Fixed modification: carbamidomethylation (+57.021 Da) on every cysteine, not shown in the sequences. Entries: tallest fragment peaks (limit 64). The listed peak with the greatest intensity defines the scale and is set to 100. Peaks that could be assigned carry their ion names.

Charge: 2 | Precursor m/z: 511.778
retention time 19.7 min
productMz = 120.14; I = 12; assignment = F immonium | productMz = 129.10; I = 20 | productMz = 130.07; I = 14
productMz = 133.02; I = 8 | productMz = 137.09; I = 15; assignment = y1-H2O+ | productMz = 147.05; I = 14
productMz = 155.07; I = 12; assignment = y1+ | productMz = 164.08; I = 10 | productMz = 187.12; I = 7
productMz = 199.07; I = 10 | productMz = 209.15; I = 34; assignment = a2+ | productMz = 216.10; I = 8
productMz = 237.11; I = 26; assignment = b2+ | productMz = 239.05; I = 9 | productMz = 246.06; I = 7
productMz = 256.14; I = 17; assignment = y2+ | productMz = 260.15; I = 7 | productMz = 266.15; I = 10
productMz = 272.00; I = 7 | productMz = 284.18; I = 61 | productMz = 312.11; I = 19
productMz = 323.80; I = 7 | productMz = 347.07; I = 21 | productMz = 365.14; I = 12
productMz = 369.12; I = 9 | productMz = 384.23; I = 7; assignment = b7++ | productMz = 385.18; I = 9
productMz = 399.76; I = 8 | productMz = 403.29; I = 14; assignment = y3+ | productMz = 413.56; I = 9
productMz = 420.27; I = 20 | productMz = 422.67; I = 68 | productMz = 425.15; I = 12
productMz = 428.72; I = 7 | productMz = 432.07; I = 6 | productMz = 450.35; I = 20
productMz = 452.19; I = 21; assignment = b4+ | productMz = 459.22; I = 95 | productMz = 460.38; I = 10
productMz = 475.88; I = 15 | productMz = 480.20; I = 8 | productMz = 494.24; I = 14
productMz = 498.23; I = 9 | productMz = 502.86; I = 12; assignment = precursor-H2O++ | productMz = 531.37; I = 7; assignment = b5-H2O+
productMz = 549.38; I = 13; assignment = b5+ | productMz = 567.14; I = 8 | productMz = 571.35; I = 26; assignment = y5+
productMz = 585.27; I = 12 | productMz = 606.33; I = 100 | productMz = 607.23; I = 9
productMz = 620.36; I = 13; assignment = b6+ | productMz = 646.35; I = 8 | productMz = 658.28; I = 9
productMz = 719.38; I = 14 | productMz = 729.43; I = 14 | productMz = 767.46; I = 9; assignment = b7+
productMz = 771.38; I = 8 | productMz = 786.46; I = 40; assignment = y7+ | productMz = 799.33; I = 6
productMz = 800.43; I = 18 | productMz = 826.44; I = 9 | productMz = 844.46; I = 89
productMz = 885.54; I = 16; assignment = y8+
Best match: HVTNPAFTK[Label:13C(6)15N(2)] (0.99)
Modified residues: a heavy SILAC label on K9
Molecular formula: C40[13C]6H71N11[15N]2O13
Matched intensity: 25%
Cleavages seen: 7 of 8
Protein's organism: Homo sapiens
Observed mass: 1021.541 Da
Order taken from the database: T3-N4

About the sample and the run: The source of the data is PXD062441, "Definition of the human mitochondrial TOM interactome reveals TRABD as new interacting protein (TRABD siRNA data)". Sample from Homo sapiens. Conditions of this sample: strain: HEK293 Flp-In T-REx; material: whole cell lysate; medium: SILAC DMEM high glucose with 10% dialyzed FBS; time: 72 h after siRNA transfection; silac mix: TRABD siRNA versus non-targeting siRNA. The peptides result from digestion with trypsin. Instrument = Orbitrap Ascend; fragmentation = HCD. Low-resolution MS/MS; allow 0.5 m/z on fragment masses.